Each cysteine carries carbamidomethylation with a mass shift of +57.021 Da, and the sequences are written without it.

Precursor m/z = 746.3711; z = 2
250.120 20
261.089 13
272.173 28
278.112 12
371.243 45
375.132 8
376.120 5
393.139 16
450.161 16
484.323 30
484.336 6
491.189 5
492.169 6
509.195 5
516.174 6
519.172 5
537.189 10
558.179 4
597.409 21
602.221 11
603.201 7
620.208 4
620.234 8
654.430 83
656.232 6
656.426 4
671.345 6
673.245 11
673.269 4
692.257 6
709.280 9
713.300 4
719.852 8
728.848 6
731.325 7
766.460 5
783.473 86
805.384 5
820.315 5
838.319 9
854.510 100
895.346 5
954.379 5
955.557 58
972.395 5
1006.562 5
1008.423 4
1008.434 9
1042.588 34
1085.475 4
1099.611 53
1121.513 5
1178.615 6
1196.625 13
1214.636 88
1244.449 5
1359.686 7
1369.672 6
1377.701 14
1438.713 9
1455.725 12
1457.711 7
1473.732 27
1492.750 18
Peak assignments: y2 +PR at 272.173 | y3 +V at 371.243 | y4 +I at 484.323 | y5 +L at 597.409 | y6 +G at 654.430 | y7 +E at 783.473 | y8 +A at 854.510 | y9 +T at 955.557 | y10 +S at 1042.588 | y11 +G at 1099.611 | y12 +D at 1214.636 | y13 +Y at 1377.701 | b2 +NY at 278.112 | b3 +D at 393.139 | b4 +G at 450.161 | b5 +S at 537.189 | b7 +TA at 709.280 | b8 +E at 838.319 | b9 +G at 895.346 | b10 +L at 1008.423 | b11 +I at 1121.513 | y12-H2O at 1196.625 | y13-H2O at 1359.686 | b2-NH3 at 261.089 | b3-H2O at 375.132 | b6-H2O at 620.234 | b7-NH3 at 692.257 | b8-H2O at 820.315 | a2 at 250.120 | a5 at 509.195
Suggested sequence: NYDGSTAEGLIVPR [99%]
Mods: none
Chemical formula: C64H102N18O23
Theoretical neutral mass: 1490.7365 Da
Matched intensity: 77%
Neutral mass: 1490.728 Da

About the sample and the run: Sample source (organism): Chryseobacterium nematophagum. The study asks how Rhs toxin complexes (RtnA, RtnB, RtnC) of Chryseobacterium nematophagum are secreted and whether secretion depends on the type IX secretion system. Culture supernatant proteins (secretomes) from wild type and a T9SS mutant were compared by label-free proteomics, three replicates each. Digestion was done with trypsin. The mass spectrometer was timsTOF HT.